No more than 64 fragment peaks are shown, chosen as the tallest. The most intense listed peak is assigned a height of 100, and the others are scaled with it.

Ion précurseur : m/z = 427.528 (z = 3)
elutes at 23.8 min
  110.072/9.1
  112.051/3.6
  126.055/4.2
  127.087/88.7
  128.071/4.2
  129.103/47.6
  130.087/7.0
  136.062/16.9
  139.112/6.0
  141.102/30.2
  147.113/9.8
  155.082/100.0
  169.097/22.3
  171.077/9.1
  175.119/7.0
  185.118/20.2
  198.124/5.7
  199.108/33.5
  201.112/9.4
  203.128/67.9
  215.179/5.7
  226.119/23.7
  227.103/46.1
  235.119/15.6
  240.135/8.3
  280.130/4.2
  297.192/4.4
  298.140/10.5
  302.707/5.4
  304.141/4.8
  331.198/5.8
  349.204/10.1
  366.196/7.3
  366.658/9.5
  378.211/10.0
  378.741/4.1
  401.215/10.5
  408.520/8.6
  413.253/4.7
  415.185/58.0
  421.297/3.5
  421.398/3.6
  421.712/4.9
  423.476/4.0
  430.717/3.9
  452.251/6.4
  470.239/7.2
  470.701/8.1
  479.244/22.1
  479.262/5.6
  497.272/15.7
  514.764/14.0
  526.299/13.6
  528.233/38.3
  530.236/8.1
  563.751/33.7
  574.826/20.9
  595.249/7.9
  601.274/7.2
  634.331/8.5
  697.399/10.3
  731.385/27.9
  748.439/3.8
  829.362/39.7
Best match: GPAPEPHS(ph)PPSK (0.95)
Elemental formula: C53H82N15O20P
Explained intensity: 71%
Bond coverage: 8 of 11
Organism: Homo sapiens
Specificity: one end was not made by the enzyme
Order taken from the database: P4-E5, S8-P9, P10-S11
Peak identities:
m/z 155.082: b2
m/z 127.087: a2
m/z 415.185: y7(2+)
m/z 129.103: y1-H2O
m/z 227.103: internal PE
m/z 829.362: y7
m/z 528.233: y9(2+)
m/z 563.751: y10(2+)
m/z 199.108: internal PE-CO
m/z 141.102: internal PA-CO
m/z 731.385: y7-H3PO4
m/z 226.119: b3
m/z 169.097: internal PA
m/z 479.244: y9-H3PO4(2+)
m/z 497.272: y5-H3PO4
m/z 235.119: internal PH
m/z 514.764: y10-H3PO4(2+)
m/z 298.140: internal APE
m/z 147.113: y1
m/z 366.658: y6(2+)
m/z 110.072: immonium H
m/z 408.520: y11(3+)
m/z 634.331: y6-H3PO4
m/z 470.701: y8-H2O(2+)
m/z 595.249: y5
m/z 366.196: y7-H3PO4(2+)
m/z 130.087: y1-NH3
m/z 331.198: y3
m/z 198.124: a3
m/z 280.130: internal APE-H2O
m/z 430.717: y8-H3PO4(2+)

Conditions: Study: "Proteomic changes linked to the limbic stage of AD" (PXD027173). organism=Homo sapiens. The sample: material: brain tissue, hippocampal formation; clinical group: Alzheimer's disease (Braak stage III-IV); extract: Fe(III)-IMAC phosphopeptide enrichment. Protein digestion was performed with trypsin. The measurements used Q Exactive HF as the mass spectrometer and HCD for fragmentation.